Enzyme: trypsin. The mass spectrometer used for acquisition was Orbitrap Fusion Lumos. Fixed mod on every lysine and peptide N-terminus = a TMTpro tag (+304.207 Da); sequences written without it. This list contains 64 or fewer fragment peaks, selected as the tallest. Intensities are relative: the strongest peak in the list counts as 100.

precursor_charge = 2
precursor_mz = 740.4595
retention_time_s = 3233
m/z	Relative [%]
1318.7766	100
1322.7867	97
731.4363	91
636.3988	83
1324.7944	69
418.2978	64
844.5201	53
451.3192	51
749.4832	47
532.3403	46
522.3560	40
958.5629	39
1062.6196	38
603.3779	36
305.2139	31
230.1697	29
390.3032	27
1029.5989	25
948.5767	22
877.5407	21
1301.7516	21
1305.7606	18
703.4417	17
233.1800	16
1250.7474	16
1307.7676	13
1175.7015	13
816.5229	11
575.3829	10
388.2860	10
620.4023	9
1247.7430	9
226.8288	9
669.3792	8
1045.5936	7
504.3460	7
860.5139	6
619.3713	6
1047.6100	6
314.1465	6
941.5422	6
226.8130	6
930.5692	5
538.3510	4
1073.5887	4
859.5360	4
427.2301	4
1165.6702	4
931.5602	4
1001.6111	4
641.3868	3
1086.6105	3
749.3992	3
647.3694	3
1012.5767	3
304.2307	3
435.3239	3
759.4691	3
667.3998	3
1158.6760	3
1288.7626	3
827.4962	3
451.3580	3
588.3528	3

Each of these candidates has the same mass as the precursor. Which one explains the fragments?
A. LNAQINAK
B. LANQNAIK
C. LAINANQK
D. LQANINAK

A
Looking at matched b and y ions, we get 14 for A, 8 for B, 4 for C and 10 for D.

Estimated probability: 99%
What each peak is: b4 = 731.4363 | y3 = 636.3988 | b1 = 418.2978 | b5 = 844.5201 | y1 = 451.3192 | y4 = 749.4832 | b2 = 532.3403 | y2 = 522.3560 | b6 = 958.5629 | y7 = 1062.6196 | b3 = 603.3779 | tag ion = 305.2139 | a1 = 390.3032 | b7 = 1029.5989 | y6 = 948.5767 | y5 = 877.5407 | a4 = 703.4417 | a5 = 816.5229 | a3 = 575.3829 | y7-NH3 = 1045.5936 | a2 = 504.3460 | y5-NH3 = 860.5139 | y3-NH3 = 619.3713 | internal NAQ = 314.1465 | b6-NH3 = 941.5422 | a6 = 930.5692 | internal NAQI = 427.2301 | y6-NH3 = 931.5602 | a7 = 1001.6111 | b7-NH3 = 1012.5767 | b5-NH3 = 827.4962